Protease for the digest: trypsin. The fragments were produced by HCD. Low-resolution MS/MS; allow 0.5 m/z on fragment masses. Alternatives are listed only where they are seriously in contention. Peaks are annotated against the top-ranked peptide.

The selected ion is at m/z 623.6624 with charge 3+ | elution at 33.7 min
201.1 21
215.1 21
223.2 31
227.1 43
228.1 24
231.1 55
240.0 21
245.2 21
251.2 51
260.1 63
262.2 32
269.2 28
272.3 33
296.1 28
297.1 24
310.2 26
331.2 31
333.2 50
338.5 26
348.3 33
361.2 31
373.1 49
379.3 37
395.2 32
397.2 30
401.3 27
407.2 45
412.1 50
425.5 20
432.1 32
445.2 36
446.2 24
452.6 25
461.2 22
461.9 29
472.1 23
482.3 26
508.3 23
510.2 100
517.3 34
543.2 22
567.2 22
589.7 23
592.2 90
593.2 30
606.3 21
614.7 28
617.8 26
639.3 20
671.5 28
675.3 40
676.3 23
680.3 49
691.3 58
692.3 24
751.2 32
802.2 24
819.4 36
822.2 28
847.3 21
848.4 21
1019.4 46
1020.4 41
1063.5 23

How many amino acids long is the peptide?
16 amino acid residues.

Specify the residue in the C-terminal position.
Lysine, i.e. K.

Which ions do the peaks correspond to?
y4(2+) 223.2
y2 or b2 260.1
y3 331.2
b3 397.2
y4 445.2
b8(2+) 461.2
b4 510.2
b10(2+) 589.7
y5 592.2
y5 M+1 593.2
precursor-H2O(3+) 617.8
b11(2+) 639.3
y12(2+) 680.3
y6 691.3
y6 M+1 692.3
y7 819.4
y9 1063.5

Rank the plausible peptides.
MKHLPAQDEQVFNAIK
Estimated probability: 99%

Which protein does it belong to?
Serine hydroxymethyltransferase (glyA, P39148), residues 1 to 16.

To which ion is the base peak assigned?
Ion: b4. m/z: 510.2. Corresponds to the first 4 residues (MKHL), charge 1+.

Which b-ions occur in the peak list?
b3, b4, b8, b10 and b11.

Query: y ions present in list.
y3, y4, y5, y6, y7, y9 and y12.